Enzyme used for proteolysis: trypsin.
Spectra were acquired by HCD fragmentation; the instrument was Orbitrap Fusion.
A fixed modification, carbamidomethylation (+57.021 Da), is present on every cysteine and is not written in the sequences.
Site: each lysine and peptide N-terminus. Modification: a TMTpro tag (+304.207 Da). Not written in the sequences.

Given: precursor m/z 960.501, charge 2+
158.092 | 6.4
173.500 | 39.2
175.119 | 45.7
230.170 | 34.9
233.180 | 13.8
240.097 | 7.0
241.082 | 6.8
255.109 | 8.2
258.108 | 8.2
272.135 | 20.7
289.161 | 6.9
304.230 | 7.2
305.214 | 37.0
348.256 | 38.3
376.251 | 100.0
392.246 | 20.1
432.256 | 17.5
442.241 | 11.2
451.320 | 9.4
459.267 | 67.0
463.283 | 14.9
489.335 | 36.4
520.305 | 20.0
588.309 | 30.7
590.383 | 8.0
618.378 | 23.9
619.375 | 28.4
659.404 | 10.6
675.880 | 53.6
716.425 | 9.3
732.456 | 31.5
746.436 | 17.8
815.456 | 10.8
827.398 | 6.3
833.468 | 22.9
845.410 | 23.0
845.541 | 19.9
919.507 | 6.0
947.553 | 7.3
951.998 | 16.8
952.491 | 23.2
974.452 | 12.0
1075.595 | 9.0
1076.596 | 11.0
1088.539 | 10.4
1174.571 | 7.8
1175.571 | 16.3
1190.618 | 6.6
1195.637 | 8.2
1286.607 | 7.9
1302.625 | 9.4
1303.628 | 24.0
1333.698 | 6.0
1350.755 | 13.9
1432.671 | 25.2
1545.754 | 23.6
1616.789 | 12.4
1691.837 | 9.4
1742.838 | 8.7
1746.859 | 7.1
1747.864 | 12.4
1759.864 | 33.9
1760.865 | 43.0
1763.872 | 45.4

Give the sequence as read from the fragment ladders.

The precursor ion (m/z 960.501, charge 2+) has a neutral mass of 1918.987 Da.

y-ion ladder, read starting at the C-terminus, from H2O plus a proton (19.018):
y1 175.119: +156.101 = R
y2 289.161: +114.042 = N
y4 459.267: +170.106 = maybe A + V, or G + L/I; order not shown
y5 588.309: +129.042 = E
y7 845.410: +257.101 = maybe A + W, or C(+57.02) + P, or E + Q; order not shown
y8 974.452: +129.042 = E
y10 1174.571: +200.119 = maybe L/I + S, or T + V; order not shown
y11 1302.625: +128.054 = Q
Last y ion to whole peptide (MH+): 617.37 = a gap (residues unknown)

b series, reading in from the N-terminus, initial value a proton (1.007):
b1 376.251: +375.244 = A with the terminal +304.21
b2 489.335: +113.084 = L/I
b3 618.378: +129.043 = E
b4 746.436: +128.058 = Q
b5 833.468: +87.032 = S
b7 1075.595: +242.127 = maybe E + L/I; order not shown

From b 833.468, y 974.452 and the neutral mass: 113.08 = L/I

These steps get as far as ALEQSLE[257.101]E[170.106]NR, leaving the gaps open. L is written for L/I.

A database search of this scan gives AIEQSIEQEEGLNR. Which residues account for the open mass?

- QE: calculated 257.101, observed 257.101
- GL: calculated 170.106, observed 170.106
Total: 1918.992 Da calculated, 1918.987 Da from the precursor.

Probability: 0.99
Ions assigned: 158.092: y1-NH3; 175.119: y1; 240.097: internal-EQ-H2O; 258.108: internal-EQ; 272.135: y2-NH3; 289.161: y2; 305.214: tag ion; 348.256: a1; 376.251: b1; 442.241: y4-NH3; 459.267: y4; 489.335: b2; 588.309: y5; 590.383: a3; 618.378: b3; 746.436: b4; 815.456: b5-H2O; 827.398: y7-H2O; 833.468: b5; 845.410: y7; 951.998: p-NH3++; 974.452: y8; 1075.595: b7; 1076.596: b7 isotope; 1174.571: y10; 1302.625: y11